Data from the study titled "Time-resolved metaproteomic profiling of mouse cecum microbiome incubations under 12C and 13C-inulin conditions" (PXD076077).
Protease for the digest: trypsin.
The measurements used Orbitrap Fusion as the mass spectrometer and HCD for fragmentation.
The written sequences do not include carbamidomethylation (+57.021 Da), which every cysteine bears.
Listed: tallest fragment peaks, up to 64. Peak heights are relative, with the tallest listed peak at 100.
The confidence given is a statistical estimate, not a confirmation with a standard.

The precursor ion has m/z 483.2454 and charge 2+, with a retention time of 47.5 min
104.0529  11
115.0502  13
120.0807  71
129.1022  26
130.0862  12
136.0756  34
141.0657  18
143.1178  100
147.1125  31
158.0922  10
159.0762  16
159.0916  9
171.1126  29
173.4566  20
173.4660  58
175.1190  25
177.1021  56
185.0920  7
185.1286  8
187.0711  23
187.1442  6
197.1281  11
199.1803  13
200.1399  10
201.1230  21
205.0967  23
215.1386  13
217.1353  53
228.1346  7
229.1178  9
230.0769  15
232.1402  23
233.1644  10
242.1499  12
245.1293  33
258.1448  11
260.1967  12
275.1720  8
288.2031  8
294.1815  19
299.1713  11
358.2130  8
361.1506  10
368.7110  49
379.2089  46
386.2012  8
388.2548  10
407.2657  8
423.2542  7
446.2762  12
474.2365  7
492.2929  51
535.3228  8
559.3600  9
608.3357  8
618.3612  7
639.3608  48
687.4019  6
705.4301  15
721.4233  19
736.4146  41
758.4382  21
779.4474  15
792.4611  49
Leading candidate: GGDPFLFGR (prob. 50%); alternatively GGDPFIFGR (prob. 50%)
The sequence fits with Ile and with Leu.
Assignments (first sequence):
| m/z | ion |
|---|---|
| 175.1190 | y1 |
| 232.1402 | y2 |
| 379.2089 | y3 |
| 492.2929 | y4 |
| 639.3608 | y5 |
| 736.4146 | y6 |
| 368.7110 | y6(2+) |
| 115.0502 | b2 |
| 230.0769 | b3 |
| 158.0922 | y1-NH3 |
| 474.2365 | precursor-H2O(2+) |
| 358.2130 | int(PFL) |
| 120.0807 | immonium F |